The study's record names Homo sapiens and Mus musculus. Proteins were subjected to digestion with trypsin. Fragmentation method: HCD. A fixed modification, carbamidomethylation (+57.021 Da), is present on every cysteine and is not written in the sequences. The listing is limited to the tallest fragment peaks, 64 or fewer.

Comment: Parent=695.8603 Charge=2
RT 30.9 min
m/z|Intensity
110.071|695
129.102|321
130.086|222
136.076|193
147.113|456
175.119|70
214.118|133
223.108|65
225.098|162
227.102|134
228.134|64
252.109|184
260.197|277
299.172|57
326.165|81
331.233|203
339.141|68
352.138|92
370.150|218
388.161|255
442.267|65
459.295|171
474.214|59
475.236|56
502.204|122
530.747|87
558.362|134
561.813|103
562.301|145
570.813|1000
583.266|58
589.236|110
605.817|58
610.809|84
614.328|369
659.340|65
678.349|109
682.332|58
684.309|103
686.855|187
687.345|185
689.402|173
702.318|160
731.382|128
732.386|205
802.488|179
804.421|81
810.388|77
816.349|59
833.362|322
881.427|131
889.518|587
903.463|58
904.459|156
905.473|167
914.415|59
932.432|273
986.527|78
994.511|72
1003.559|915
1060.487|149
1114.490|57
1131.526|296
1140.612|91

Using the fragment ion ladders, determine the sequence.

With a charge of 2+, the precursor at m/z 695.8603 amounts to 1389.706 Da as a neutral molecule.

y ions, from the C-terminus, starting at water plus a proton (19.018):
y1 147.113: +128.095 = K
y2 260.197: +113.084 = L/I
y3 331.233: +71.036 = A
y4 459.295: +128.062 = Q
y5 558.362: +99.067 = V
y6 689.402: +131.040 = M
y7 802.488: +113.086 = L/I
y8 889.518: +87.030 = S
y9 1003.559: +114.041 = N
y10 1140.612: +137.053 = H
Subtracting the last y ion from MH+: 250.10 = a gap that may be S + Y (this step gives no order)

Beginning at a proton (1.007), read the b ions from the N-terminus:
b? 388.161: +387.154 = a stretch of undetermined residues
b? 502.204: +114.043 = N
b? 589.236: +87.032 = S
b? 702.318: +113.082 = L/I
b? 833.362: +131.044 = M
b? 932.432: +99.070 = V
b? 1060.487: +128.055 = Q
b? 1131.526: +71.039 = A
(MH+ - H2O) less the final b ion: 241.18 = a gap that may be K + L/I (this step gives no order)

Sequence with mass gaps: (250.10 Da)HNSLMVQALK. Any L could be I.

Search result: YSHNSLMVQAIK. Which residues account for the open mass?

The gap of 250.10 is YS, calculated 250.095.
Whole peptide: calculated 1389.707 Da, measured 1389.706.

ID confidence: 0.99
Matched peaks: [(110.071, "imm H"), (129.102, "y1-H2O"), (130.086, "y1-NH3"), (136.076, "imm Y"), (147.113, "y1"), (223.108, "a2"), (225.098, "internal-SH"), (228.134, "internal-VQ"), (252.109, "internal-HN"), (260.197, "y2"), (299.172, "internal-VQA"), (331.233, "y3"), (339.141, "internal-SHN"), (370.150, "b3-H2O"), (388.161, "b3"), (442.267, "y4-NH3"), (459.295, "y4"), (502.204, "b4"), (530.747, "b9^2"), (558.362, "y5"), (561.813, "y10-H2O^2"), (562.301, "y10-NH3^2"), (570.813, "y10^2"), (589.236, "b5"), (605.817, "y11-NH3^2"), (614.328, "y11^2"), (684.309, "b6-H2O"), (686.855, "parent-H2O^2"), (687.345, "parent-NH3^2"), (689.402, "y6"), (702.318, "b6"), (802.488, "y7"), (833.362, "b7"), (889.518, "y8"), (914.415, "b8-H2O"), (932.432, "b8"), (986.527, "y9-NH3"), (1003.559, "y9"), (1060.487, "b9"), (1114.490, "b10-NH3"), (1131.526, "b10"), (1140.612, "y10")]